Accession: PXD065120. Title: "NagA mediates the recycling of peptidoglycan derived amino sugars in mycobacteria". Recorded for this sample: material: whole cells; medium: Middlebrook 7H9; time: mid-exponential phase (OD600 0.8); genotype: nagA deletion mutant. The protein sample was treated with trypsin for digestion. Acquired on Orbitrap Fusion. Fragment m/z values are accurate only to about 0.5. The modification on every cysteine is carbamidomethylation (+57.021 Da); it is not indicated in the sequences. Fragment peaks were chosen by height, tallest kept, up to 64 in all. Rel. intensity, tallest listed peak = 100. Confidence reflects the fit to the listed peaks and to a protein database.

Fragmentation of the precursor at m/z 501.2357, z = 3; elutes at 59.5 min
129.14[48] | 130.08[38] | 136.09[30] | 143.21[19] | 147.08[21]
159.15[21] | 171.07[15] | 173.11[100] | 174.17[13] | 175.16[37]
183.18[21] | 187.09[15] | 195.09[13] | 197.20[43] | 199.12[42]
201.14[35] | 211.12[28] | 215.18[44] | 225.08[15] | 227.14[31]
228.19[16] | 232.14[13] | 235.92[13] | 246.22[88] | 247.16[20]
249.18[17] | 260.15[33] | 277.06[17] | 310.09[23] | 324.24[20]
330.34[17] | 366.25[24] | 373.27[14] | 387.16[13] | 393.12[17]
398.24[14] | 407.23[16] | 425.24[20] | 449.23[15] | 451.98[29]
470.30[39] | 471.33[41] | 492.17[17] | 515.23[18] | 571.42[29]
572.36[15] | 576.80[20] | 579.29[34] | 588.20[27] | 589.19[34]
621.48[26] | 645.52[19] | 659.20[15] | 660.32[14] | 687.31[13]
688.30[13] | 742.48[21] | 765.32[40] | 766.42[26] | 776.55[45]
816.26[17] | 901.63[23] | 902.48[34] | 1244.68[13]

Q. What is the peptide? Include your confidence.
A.
1. EIEPMHWSVSMR [99%]

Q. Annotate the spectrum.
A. 175.16 = y1 | 393.12 = y3 | 197.20 = y3++ | 492.17 = y4 | 579.29 = y5 | 765.32 = y6 | 902.48 = y7 | 451.98 = y7++ | 687.31 = y11++ | 621.48 = y10-H2O++ | 225.08 = b2-H2O | 215.18 = a2 | 159.15 = imm W | 766.42 = y6 isotope